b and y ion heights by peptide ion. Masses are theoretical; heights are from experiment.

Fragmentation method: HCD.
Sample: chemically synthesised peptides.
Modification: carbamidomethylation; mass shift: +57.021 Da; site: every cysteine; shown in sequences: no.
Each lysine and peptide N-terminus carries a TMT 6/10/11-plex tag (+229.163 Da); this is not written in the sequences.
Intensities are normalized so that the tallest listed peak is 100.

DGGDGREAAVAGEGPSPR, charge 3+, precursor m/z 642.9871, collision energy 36
(175.119, 1) = y(1)
(272.172, 1) = y(2)
(345.197, 2) = b(1)
(394.198, 3) = b(6)²⁺
(458.720, 1) = b(7)²⁺
(513.278, 8) = y(5)
(529.757, 2) = b(9)²⁺
(574.267, 17) = b(4)
(579.291, 2) = b(10)²⁺
(614.810, 2) = b(11)²⁺
(642.321, 1) = y(6)
(643.320, 100) = b(12)²⁺
(677.347, 30) = y(14)²⁺
(699.342, 4) = y(7)
(707.842, 8) = b(13)²⁺
(736.352, 5) = b(14)²⁺
(770.379, 7) = y(8)
(791.882, 6) = y(17)²⁺
(828.395, 4) = b(16)²⁺
(869.448, 3) = y(9)
(876.921, 1) = b(17)²⁺
(940.485, 2) = y(10)
(1011.522, 2) = y(11)
(1140.564, 3) = y(12)

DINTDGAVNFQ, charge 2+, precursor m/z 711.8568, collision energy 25
(147.076, 84) = y(1)
(294.145, 100) = y(2)
(345.197, 3) = b(1)
(408.188, 33) = y(3)
(458.281, 4) = b(2)
(507.256, 6) = y(4)
(572.324, 8) = b(3)
(578.293, 1) = y(5)
(673.372, 6) = b(4)
(788.399, 19) = b(5)
(845.420, 16) = b(6)
(916.457, 69) = b(7)
(1015.526, 58) = b(8)
(1129.569, 42) = b(9)
(1276.637, 11) = b(10)

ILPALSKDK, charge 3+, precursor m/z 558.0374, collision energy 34
(343.254, 36) = b(1)
(376.276, 31) = y(1)
(424.784, 2) = y(3)²⁺
(456.338, 37) = b(2)
(468.300, 9) = y(4)²⁺
(491.303, 5) = y(2)
(524.842, 6) = y(5)²⁺
(560.361, 4) = y(6)²⁺
(591.405, 4) = b(7)²⁺
(608.887, 100) = y(7)²⁺
(624.428, 4) = b(4)
(648.918, 24) = b(8)²⁺
(665.429, 51) = y(8)²⁺
(737.512, 2) = b(5)
(935.593, 2) = y(4)
(1216.767, 1) = y(7)

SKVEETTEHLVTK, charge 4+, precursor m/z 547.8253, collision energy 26
(376.276, 11) = y(1)
(413.771, 11) = y(5)²⁺
(477.323, 57) = y(2)
(500.608, 100) = b(9)³⁺
(538.303, 79) = b(10)³⁺
(571.326, 39) = b(11)³⁺
(576.392, 64) = y(3)
(605.008, 4) = b(12)³⁺
(617.358, 4) = b(7)²⁺
(681.879, 61) = b(8)²⁺
(689.476, 18) = y(4)
(750.409, 25) = b(9)²⁺

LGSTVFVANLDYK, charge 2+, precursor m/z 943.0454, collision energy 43
(343.254, 48) = b(1)
(376.276, 64) = y(1)
(400.276, 30) = b(2)
(487.308, 43) = b(3)
(539.339, 100) = y(2)
(588.355, 82) = b(4)
(654.366, 20) = y(3)
(687.424, 69) = b(5)
(767.450, 9) = y(4)
(834.492, 62) = b(6)
(881.493, 11) = y(5)
(933.561, 25) = b(7)
(952.530, 14) = y(6)
(1004.598, 10) = b(8)
(1051.599, 5) = y(7)
(1118.641, 7) = b(9)
(1198.667, 6) = y(8)
(1346.752, 4) = b(11)

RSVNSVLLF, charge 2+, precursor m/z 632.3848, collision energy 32
(166.086, 6) = y(1)
(279.170, 12) = y(2)
(386.271, 1) = b(1)
(387.227, 11) = b(5)²⁺
(436.761, 40) = b(6)²⁺
(493.303, 100) = b(7)²⁺
(549.845, 51) = b(8)²⁺
(686.415, 2) = b(4)
(773.447, 5) = b(5)
(872.515, 26) = b(6)
(985.599, 42) = b(7)
(1098.683, 6) = b(8)

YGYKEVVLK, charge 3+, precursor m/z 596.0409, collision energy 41
(376.276, 87) = y(1)
(393.234, 36) = b(1)
(450.255, 27) = b(2)
(485.792, 18) = b(4)²⁺
(489.360, 77) = y(2)
(550.313, 100) = b(5)²⁺
(587.402, 14) = y(6)²⁺
(588.428, 58) = y(3)
(599.847, 68) = b(6)²⁺
(613.318, 28) = b(3)
(649.381, 53) = b(7)²⁺
(668.934, 11) = y(7)²⁺
(687.497, 35) = y(4)
(697.445, 42) = y(8)²⁺
(705.924, 12) = b(8)²⁺
(1099.619, 17) = b(5)
(1198.687, 9) = b(6)
(1297.756, 6) = b(7)